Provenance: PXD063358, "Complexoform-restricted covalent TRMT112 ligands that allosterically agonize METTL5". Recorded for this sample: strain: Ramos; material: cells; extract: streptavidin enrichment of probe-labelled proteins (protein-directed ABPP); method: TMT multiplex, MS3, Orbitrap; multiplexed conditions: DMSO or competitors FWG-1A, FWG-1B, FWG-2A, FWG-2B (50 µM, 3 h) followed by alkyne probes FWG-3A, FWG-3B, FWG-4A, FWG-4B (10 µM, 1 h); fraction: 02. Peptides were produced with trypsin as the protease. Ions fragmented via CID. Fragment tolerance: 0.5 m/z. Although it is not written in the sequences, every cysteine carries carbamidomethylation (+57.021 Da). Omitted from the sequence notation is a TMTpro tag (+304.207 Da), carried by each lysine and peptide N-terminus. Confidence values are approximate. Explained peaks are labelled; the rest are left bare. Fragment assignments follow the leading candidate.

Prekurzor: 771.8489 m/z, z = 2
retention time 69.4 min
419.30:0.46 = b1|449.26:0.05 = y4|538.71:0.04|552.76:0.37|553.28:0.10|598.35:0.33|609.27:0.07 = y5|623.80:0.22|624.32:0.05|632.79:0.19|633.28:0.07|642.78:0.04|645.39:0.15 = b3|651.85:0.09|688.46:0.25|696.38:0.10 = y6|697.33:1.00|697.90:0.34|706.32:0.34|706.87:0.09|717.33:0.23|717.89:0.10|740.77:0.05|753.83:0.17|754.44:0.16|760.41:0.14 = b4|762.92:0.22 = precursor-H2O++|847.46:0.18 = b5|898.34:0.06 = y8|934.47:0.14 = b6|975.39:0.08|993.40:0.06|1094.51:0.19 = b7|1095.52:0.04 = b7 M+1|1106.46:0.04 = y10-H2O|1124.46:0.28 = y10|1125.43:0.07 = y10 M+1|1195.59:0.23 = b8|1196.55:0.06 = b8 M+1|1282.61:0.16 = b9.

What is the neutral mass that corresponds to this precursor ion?
1541.683 Da, found by subtracting 1.00728 from the m/z and multiplying the difference by 2.

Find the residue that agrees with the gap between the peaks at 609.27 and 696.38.
Peak-to-peak difference 87.11; matches serine (S), residue mass 87.03.

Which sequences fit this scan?
NPEDSSCTSEI, probability 0.99

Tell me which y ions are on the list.
y4, y5, y6, y8 and y10.

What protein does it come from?
ADP-ribosyl cyclase/cyclic ADP-ribose hydrolase 1 (CD38, P28907), residues 290 to 300.